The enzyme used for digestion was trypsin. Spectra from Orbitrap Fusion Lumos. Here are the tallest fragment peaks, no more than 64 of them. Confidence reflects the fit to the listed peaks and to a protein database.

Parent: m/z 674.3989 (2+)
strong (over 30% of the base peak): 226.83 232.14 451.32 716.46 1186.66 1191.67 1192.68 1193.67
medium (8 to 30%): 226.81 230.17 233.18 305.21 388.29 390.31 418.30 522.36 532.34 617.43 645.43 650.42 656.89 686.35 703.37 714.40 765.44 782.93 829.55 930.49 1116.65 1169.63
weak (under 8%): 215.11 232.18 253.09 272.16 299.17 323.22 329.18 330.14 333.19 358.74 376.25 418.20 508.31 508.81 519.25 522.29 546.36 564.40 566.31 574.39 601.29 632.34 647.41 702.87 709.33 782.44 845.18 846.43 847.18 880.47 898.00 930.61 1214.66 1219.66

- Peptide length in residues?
  It contains 10 residues.

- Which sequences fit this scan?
  [TMTpro]-LNIALTADGR
How sure: 99%

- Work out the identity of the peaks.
  232.14: y2 +GR; 418.20: y4 +AD; 519.25: y5 +T; 632.34: y6 +L; 703.37: y7 +A; 930.49: y9 +NI; 418.30: b1 +[TMTpro]-L; 532.34: b2 +N; 645.43: b3 +I; 716.46: b4 +A; 829.55: b5 +L; 930.61: b6 +T; 1116.65: b8 +AD; 215.11: y2-17; 330.14: y3-17; 686.35: y7-17; 390.31: a1; 617.43: a3; 299.17: int(NIA); 305.21: cleaved tag

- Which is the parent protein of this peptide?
  Biopolymer transporter ExbD (AZI85_16825, A0A150WTF2), residues 62 to 71 (shared; other genes: 3).

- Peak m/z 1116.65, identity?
  The peak at m/z 1116.65 is assigned to b8, which represents the first 8 residues (LNIALTAD), charge 1+.

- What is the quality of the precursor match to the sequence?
  By calculation the m/z is 674.3994, which means an error of -0.7 ppm.